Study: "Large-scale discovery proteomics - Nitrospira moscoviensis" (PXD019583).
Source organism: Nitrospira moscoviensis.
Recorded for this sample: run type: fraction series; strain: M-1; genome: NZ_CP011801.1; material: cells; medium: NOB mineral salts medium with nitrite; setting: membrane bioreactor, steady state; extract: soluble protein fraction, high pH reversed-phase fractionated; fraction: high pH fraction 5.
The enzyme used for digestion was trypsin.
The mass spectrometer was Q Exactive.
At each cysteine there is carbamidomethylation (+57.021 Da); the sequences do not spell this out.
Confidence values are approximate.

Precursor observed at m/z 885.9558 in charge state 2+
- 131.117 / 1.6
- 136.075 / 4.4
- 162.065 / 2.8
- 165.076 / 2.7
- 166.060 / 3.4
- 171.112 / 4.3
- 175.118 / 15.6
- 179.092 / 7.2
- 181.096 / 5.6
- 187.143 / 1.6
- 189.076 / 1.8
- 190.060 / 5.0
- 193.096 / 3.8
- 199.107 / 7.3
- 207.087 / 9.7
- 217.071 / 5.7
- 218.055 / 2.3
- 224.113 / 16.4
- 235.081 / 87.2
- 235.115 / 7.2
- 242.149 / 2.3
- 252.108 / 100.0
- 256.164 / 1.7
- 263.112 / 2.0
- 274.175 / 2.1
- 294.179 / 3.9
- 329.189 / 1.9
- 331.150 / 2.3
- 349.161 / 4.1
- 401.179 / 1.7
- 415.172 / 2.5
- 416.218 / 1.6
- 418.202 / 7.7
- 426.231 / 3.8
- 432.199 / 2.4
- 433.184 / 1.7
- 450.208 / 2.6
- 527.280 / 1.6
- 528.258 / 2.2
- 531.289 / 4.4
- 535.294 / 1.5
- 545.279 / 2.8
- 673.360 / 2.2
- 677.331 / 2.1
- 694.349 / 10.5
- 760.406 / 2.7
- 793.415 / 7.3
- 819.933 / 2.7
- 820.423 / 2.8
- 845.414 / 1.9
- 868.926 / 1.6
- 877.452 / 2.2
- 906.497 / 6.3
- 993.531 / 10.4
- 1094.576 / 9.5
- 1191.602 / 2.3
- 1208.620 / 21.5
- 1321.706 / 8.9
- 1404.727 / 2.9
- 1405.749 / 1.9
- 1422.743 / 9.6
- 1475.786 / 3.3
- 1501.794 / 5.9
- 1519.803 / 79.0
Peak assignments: {"y1 +R": 175.118, "y4 +GAD": 418.202, "y5 +I": 531.289, "y6 +Y": 694.349, "y7 +V": 793.415, "y8 +L": 906.497, "y9 +S": 993.531, "y10 +T": 1094.576, "y11 +N": 1208.620, "y12 +I": 1321.706, "y13 +T": 1422.743, "y14 +P": 1519.803, "y14++": 760.406, "b2 +NH": 252.108, "b3 +P": 349.161, "b4 +T": 450.208, "b6 +IN": 677.331, "y4-NH3": 401.179, "y11-NH3": 1191.602, "y14-H2O": 1501.794, "y15-H2O++": 819.933, "y15-NH3++": 820.423, "b2-NH3": 235.081, "b3-H2O": 331.150, "b4-H2O": 432.199, "b4-NH3": 433.184, "b5-H2O": 545.279, "a2": 224.113, "internal IG": 171.112, "internal PT-H2O": 181.096, "internal PT": 199.107, "internal HP": 235.115, "internal IGA": 242.149, "internal PTIN": 426.231, "internal PTINT": 527.280, "immonium Y": 136.075}
Proposed peptide: NHPTINTSLVYIGADR (99%)
Chemical formula: C77H123N23O25
Mass error: -5.1 ppm
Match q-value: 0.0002
Protein match: ATP citrate lyase, alpha subunit (aclA, A0A0K2G940)
Protein positions: 75-90
Neutral mass: 1769.897 Da
Residues the ladder does not order: N1-H2, G13-D15